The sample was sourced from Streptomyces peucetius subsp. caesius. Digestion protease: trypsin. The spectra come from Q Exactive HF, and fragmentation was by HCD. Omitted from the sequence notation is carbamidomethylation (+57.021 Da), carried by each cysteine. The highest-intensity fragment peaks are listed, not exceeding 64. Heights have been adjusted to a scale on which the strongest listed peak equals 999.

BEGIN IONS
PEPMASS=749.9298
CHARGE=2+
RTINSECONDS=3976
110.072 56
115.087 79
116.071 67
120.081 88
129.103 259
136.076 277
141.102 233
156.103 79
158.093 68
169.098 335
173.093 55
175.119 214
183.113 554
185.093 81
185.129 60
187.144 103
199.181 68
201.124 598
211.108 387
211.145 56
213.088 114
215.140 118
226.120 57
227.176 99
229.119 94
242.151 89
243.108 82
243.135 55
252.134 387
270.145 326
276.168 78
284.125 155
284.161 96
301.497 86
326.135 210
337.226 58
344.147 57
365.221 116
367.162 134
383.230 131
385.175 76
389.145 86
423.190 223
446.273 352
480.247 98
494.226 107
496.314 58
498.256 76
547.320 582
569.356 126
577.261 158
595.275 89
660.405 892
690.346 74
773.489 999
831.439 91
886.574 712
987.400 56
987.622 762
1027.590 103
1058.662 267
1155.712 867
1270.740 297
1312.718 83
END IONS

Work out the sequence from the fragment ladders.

Precursor record: m/z 749.9298 | charge 2+ | neutral mass 1497.845 Da.

y-ion ladder, read starting at the C-terminus, from H2O plus a proton (19.018):
y1 175.119: +156.101 = R
y2 276.168: +101.049 = T
y4 446.273: +170.105 = a mass that would fit A + V, or G + L/I
y5 547.320: +101.047 = T
y6 660.405: +113.085 = L/I
y7 773.489: +113.084 = L/I
y8 886.574: +113.085 = L/I
y9 987.622: +101.048 = T
y10 1058.662: +71.040 = A
y11 1155.712: +97.050 = P
y12 1270.740: +115.028 = D
How far from the last y ion to MH+? 228.11 = a mass that would fit D + L/I, or E + V, or M + P

b series, N-terminal end first, starting from the mass of a proton (1.007):
b2 229.119: +228.112 = a mass that would fit D + L/I, or E + V, or M + P
b3 344.147: +115.028 = D

Result: {228.112}DPATLLLT{170.105}TR, incomplete where a mass is shown. Leu and Ile weigh the same, so both are written L.

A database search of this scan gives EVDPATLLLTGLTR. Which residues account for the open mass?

- EV: calculated 228.111, observed 228.112
- GL: calculated 170.106, observed 170.105
The peptide's calculated mass is 1497.840 Da.

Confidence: 99%
Peaks accounted for: 141.102 internal PA-CO | 158.093 y1-NH3 | 169.098 internal PA | 173.093 internal AT | 175.119 y1 | 185.093 internal DP-CO | 187.144 internal TL-CO | 199.181 internal LL-CO | 201.124 a2 | 211.108 b2-H2O | 213.088 internal DP | 215.140 internal TL | 227.176 internal LL | 229.119 b2 | 252.134 internal PAT-H2O | 270.145 internal PAT | 276.168 y2 | 284.125 internal DPA | 326.135 b3-H2O | 344.147 b3 | 383.230 internal PATL | 385.175 internal DPAT | 423.190 b4-H2O | 446.273 y4 | 494.226 b5-H2O | 496.314 internal PATLL | 547.320 y5 | 569.356 y11-H2O++ | 595.275 b6-H2O | 660.405 y6 | 773.489 y7 | 886.574 y8 | 987.622 y9 | 1058.662 y10 | 1155.712 y11 | 1270.740 y12